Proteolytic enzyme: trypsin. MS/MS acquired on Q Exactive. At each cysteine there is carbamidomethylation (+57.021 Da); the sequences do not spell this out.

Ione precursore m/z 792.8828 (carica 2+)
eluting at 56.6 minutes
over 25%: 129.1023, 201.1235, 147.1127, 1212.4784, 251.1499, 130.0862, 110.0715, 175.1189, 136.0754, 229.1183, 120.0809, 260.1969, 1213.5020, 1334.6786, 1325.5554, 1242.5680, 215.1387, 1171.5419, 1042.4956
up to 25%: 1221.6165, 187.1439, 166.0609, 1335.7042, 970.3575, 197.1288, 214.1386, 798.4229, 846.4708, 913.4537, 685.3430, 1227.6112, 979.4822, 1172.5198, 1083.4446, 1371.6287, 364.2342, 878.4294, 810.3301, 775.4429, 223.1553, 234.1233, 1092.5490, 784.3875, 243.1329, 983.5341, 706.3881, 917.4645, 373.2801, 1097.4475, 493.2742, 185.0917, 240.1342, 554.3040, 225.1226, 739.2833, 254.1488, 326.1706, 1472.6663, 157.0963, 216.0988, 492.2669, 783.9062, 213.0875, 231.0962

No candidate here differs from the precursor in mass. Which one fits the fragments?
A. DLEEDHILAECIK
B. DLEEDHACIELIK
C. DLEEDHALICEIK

B, DLEEDHACIELIK. Matching the b and y ions to the spectrum gives 9 for A, 15 for B and 11 for C.

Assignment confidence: 0.99
Identified fragments: immonium H 110.0715, y1-18 129.1023, y1-17 130.0862, y1 147.1127, a2 201.1235, b2 229.1183, y2 260.1969, y3 373.2801, y8^2 492.2669, b6 739.2833, y6 775.4429, b7 810.3301, y7 846.4708, b8 970.3575, y8 983.5341, b9 1083.4446, b10 1212.4784, y10 1227.6112, b11 1325.5554